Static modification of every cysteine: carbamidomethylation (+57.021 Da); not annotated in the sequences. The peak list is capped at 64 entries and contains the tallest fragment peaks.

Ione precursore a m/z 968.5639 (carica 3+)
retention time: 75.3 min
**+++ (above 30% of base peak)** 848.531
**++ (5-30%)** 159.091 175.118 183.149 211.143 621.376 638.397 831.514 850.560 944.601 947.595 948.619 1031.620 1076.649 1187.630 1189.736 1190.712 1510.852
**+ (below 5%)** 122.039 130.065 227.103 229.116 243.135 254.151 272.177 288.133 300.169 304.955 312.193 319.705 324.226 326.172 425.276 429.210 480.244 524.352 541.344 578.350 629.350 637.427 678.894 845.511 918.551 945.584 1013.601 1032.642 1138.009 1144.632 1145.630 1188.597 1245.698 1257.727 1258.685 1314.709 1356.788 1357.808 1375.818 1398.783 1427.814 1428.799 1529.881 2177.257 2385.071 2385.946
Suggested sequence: IPLTLVHAVSPEVATWLEVPLPPGVLR, firm, 99%
Mods: none
Monoisotopic mass: 2902.6684 Da
Cleavages seen: 18 of 26
Order not shown by the fragments: I1-P2, L5-V6, H7-A8, P11-E12, P20-L21, P23-L26
Ions assigned:
| m/z | ion |
|---|---|
| 159.091 | imm(W) |
| 175.118 | y1 |
| 183.149 | a2 |
| 211.143 | b2 |
| 227.103 | int. PE |
| 229.116 | int. EV |
| 243.135 | int. LE |
| 254.151 | int. PGV |
| 272.177 | int. WL-CO |
| 288.133 | int. TW |
| 300.169 | int. WL |
| 312.193 | int. PLT |
| 319.705 | y6++ |
| 324.226 | b3 |
| 326.172 | int. PEV |
| 425.276 | b4 |
| 429.210 | int. WLE |
| 541.344 | y5 |
| 621.376 | y6-NH3 |
| 637.427 | b6 |
| 638.397 | y6 |
| 678.894 | b13++ |
| 831.514 | y8-NH3 |
| 845.511 | b8 |
| 848.531 | y8 |
| 944.601 | b9 |
| 947.595 | y9 |
| 1013.601 | b10-H2O |
| 1031.620 | b10 |
| 1076.649 | y10 |
| 1189.736 | y11 |
| 1257.727 | b12 |
| 1356.788 | b13 |
| 1357.808 | y12-H2O |
| 1375.818 | y12 |
| 1427.814 | b14 |
| 1510.852 | b15-H2O |
| 1529.881 | y14-H2O |

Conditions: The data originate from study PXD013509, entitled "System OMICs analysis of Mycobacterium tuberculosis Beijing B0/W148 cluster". The sample originates from Mycobacterium tuberculosis. The sample: material: cells; medium: Middlebrook 7H9 with OADC; extract: whole-cell lysate, in-gel trypsin digest. Proteins were digested with trypsin. The instrument in this experiment was Q Exactive.